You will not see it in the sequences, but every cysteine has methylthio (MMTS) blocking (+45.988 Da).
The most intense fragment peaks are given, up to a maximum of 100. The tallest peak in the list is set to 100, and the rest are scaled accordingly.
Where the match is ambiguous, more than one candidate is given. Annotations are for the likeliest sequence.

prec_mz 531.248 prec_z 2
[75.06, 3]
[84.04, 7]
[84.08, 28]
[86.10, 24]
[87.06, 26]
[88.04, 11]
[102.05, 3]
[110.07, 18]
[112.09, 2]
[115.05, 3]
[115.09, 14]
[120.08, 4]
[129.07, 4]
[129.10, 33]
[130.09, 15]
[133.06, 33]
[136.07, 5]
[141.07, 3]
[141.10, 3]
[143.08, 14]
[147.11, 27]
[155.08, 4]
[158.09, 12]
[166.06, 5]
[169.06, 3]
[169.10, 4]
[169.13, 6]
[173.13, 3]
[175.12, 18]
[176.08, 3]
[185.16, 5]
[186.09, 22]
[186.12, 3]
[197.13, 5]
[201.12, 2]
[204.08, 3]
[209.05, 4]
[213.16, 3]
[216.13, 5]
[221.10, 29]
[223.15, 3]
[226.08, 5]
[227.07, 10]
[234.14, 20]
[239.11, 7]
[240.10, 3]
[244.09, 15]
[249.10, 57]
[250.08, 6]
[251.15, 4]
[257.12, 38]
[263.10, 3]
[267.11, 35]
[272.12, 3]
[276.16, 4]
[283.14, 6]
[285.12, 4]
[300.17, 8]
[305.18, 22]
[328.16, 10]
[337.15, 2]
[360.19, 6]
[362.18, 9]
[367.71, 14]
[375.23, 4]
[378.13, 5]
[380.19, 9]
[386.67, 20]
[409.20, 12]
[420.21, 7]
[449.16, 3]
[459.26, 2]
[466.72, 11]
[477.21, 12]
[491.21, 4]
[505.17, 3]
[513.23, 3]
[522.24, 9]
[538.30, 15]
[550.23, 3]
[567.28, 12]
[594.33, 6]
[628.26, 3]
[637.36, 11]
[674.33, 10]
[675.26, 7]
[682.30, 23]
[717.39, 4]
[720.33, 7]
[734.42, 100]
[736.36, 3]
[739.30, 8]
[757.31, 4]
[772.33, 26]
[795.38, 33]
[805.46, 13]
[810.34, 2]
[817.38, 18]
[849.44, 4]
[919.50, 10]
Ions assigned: y1 147.11, y2 234.14, y3 305.18, y4 420.21, y5 567.28, y6 682.30, y7 795.38, y8++ 466.72, b2 267.11, b3 380.19, b6 757.31, y1-H2O 129.10, y1-NH3 130.09, y2-H2O 216.13, b2-H2O 249.10, b3-H2O 362.18, b4-H2O 477.21, b6-H2O 739.30, b7-H2O 810.34, a1 102.05, a2 239.11, precursor-H2O++ 522.24, internal DFD 378.13, internal DFDA 449.16, imm. E-H2O 84.04, imm. K-NH3 84.08, imm. L/I 86.10, imm. D 88.04, imm. H 110.07, imm. F 120.08
Proposed peptide: EHLDFDASK 0.99
PTMs: none
Calculated monoisotopic mass: 1060.4825 Da
Explained intensity: 41%
Bonds covered: 8 of 8
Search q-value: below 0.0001
Source protein: ADP-ribosylation factor GTPase-activating protein GCS1 (GCS1, P35197)
Position in protein: 131-139
Species: Saccharomyces cerevisiae
Order not shown by the fragments: none
Further peaks fit a co-eluting peptide: AANAPVYVTR (2+, m/z 531.29): b2 143.08, y1 175.12, b3 257.12, y2 276.16, b4 328.16, y3 375.23, y4 538.30, y5 637.36, y6 734.42, y8 919.50

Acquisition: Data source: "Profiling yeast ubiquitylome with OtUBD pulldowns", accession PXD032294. The analysed material came from Saccharomyces cerevisiae. Conditions of this sample: material: whole cell lysate, affinity pulldown eluate; medium: YPD; time: mid-exponential phase. The protease used was trypsin. Data acquired on Q Exactive.